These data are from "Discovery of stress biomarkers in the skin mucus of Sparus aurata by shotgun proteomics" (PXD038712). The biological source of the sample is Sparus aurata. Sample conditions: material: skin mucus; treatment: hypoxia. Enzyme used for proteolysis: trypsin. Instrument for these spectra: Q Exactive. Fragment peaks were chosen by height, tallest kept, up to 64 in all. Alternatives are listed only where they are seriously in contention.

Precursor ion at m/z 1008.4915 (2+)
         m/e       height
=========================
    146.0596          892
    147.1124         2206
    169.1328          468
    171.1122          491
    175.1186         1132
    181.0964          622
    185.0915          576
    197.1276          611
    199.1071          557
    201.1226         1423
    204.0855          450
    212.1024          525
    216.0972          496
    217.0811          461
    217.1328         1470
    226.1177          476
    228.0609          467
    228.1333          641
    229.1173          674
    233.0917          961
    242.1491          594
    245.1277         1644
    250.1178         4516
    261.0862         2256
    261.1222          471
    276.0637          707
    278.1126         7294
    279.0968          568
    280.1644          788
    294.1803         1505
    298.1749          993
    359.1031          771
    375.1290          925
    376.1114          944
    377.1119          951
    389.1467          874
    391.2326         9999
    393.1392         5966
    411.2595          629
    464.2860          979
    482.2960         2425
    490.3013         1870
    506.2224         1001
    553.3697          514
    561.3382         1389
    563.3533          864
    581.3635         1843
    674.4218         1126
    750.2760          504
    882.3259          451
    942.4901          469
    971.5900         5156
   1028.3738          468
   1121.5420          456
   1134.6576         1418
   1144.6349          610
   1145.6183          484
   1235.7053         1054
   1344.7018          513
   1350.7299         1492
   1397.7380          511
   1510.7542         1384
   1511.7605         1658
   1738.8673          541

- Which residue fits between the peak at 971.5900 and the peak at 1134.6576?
  Subtraction gives 163.0676, which matches the residue mass of tyrosine (Y) (163.0633).

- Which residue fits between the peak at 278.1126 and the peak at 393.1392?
  The residue mass of aspartate (D) is 115.0269, which matches the gap of 115.0266.

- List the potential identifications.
  NYDLC(cam)DTYPTVLAVPFK
Conf.: 99%

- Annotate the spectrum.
  147.1124 (y1), 169.1328 (int(VP-28)), 171.1122 (int(AV)), 181.0964 (int(PT-18)), 197.1276 (int(VP)), 199.1071 (int(PT)), 201.1226 (int(TV)), 217.0811 (int(DT)), 217.1328 (int(PF-28)), 229.1173 (int(DL)), 245.1277 (int(PF)), 250.1178 (a2), 261.0862 (b2-17), 261.1222 (int(YP)), 276.0637 (int(C(cam)D)), 278.1126 (b2), 279.0968 (int(YD)), 280.1644 (int(PTV-18)), 294.1803 (y2), 298.1749 (int(PTV)), 359.1031 (int(C(cam)DT-18)), 375.1290 (b3-18), 376.1114 (b3-17), 377.1119 (int(C(cam)DT)), 389.1467 (int(DLC(cam))), 391.2326 (y3), 393.1392 (b3), 411.2595 (int(PTVL)), 482.2960 (int(PTVLA)), 490.3013 (y4), 506.2224 (b4), 561.3382 (y5), 581.3635 (int(PTVLAV)), 674.4218 (y6), 882.3259 (b7), 971.5900 (y9), 1134.6576 (y10), 1235.7053 (y11), 1350.7299 (y12), 1510.7542 (y13), 1511.7605 (y13 13C), 1738.8673 (y15)

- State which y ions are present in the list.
  y1, y2, y3, y4, y5, y6, y9, y10, y11, y12, y13 and y15.

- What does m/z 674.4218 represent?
  The peak at m/z 674.4218 comes from y6, that is, the last 6 residues (LAVPFK), charge 1+.